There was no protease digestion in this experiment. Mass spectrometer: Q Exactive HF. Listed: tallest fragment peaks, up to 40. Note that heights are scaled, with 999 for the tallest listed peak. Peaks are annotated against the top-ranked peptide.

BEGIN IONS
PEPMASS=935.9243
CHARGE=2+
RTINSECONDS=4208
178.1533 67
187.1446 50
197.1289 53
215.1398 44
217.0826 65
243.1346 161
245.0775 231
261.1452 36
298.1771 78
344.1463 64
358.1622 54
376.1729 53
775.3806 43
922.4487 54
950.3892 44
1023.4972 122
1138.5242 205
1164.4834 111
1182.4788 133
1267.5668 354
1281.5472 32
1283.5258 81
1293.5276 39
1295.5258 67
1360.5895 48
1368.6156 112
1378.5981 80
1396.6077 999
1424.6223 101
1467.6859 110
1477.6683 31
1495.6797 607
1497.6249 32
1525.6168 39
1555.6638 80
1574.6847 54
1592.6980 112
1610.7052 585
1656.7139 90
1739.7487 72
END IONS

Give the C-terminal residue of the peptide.
Leucine or isoleucine, L/I.

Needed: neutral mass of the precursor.
It comes to 1869.834 Da, via (m/z − 1.00728) × 2.

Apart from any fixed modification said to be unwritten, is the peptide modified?
Negative.

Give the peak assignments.
ion	m/z
y2	261.1452
y3	376.1729
y12	1424.6223
y13	1555.6638
y14	1656.7139
b2	215.1398
b7	775.3806
b8	922.4487
b9	1023.4972
b10	1138.5242
b11	1267.5668
b12	1396.6077
b13	1495.6797
b14	1610.7052
b15	1739.7487
y2-18	243.1346
y3-18	358.1622
b2-18	197.1289
b3-18	298.1771
b12-18	1378.5981
b13-18	1477.6683
b14-18	1592.6980
a2	187.1446
a12	1368.6156
a13	1467.6859
TD internal	217.0826
DE internal	245.0775
EVD internal	344.1463

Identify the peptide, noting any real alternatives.
1. LTTMGDRFTDEEVDEL - near certain

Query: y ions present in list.
y2, y3, y12, y13 and y14.